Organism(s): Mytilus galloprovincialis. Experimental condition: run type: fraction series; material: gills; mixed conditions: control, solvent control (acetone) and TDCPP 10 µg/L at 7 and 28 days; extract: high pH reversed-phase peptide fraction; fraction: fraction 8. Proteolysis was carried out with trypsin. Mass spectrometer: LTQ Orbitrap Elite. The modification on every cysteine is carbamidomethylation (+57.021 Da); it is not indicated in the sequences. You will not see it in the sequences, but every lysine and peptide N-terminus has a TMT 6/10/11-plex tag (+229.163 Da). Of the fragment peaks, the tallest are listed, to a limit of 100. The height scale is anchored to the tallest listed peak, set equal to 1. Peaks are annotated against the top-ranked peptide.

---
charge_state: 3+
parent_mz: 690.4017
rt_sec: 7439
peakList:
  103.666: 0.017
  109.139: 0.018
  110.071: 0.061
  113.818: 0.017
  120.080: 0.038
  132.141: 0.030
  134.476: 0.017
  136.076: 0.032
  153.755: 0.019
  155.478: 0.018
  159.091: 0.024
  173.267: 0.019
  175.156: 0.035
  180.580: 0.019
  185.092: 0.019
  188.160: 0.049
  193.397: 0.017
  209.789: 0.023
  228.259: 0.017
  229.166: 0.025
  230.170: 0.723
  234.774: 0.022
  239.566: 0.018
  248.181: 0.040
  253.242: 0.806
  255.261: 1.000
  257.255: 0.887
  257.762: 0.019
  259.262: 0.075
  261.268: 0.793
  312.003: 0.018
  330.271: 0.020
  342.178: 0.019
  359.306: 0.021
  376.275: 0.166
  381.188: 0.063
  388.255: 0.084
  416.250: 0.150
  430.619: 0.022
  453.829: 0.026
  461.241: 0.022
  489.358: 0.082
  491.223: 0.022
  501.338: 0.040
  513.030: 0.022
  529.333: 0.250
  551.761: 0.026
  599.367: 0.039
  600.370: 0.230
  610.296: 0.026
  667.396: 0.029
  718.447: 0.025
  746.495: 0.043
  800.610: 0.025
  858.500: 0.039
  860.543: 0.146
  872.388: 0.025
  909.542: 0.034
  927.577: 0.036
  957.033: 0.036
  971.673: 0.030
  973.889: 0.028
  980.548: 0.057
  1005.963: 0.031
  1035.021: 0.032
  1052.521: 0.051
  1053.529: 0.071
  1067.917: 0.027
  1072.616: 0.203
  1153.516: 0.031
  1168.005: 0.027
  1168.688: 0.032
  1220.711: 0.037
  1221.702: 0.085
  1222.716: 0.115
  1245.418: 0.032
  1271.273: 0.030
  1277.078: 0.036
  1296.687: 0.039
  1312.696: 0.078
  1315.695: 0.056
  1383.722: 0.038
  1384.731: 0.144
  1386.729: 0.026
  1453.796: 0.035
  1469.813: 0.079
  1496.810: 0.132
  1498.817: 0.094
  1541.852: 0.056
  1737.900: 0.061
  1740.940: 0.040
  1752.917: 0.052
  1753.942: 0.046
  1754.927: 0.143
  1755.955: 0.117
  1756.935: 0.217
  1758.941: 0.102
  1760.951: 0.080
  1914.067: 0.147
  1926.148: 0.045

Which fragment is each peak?
376.275	y1
489.358	y2
746.495	y5
860.543	y6
1072.616	y8
1469.813	y12
416.250	b1
529.333	b2
600.370	b3
980.548	b7-17
388.255	a1
501.338	a2
159.091	immonium W
230.170	whole tag

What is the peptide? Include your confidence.
1. WLAPGSRPDNGSLIK - 99%

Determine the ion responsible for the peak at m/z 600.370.
The signal at m/z 600.370 is annotated b3: the first 3 residues (WLA), charge 1+.

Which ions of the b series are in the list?
b1, b2 and b3.